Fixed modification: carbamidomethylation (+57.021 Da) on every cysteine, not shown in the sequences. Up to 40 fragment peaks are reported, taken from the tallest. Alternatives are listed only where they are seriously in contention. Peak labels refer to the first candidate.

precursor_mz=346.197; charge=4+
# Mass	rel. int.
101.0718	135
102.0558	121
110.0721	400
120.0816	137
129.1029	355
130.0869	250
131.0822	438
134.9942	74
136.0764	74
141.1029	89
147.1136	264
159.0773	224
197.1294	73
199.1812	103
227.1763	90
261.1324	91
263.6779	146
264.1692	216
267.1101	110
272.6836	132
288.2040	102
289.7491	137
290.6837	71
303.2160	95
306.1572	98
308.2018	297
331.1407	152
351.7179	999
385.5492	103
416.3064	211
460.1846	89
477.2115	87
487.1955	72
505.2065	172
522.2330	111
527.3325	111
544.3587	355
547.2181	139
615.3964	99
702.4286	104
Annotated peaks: 147.1136 [y1 +K]; 303.2160 [y2 +R]; 544.3587 [y4 +QI]; 272.6836 [y4++]; 615.3964 [y5 +A]; 308.2018 [y5++]; 702.4286 [y6 +S]; 351.7179 [y6++]; 385.5492 [y10+++]; 129.1029 [y1-H2O]; 130.0869 [y1-NH3]; 527.3325 [y4-NH3]; 264.1692 [y4-NH3++]; 477.2115 [b4-NH3]; 131.0822 [int(SA-CO)]; 159.0773 [int(SA)]; 267.1101 [int(HE)]; 101.0718 [immonium Q]; 102.0558 [immonium E]; 110.0721 [immonium H]
Likeliest peptide: NIHESVSAQIRK (confident)
Modifications: none
Molecular formula: C58H100N20O19
Bonds covered: 6 of 11
Stretches of unproven order: N1-I2, H3-V6, Q9-I10

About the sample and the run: The analysed material came from Homo sapiens. Recorded for this sample: method: Q Exactive, LC-MS/MS. Enzymatic digestion was performed using trypsin. The experiment used HCD for fragmentation.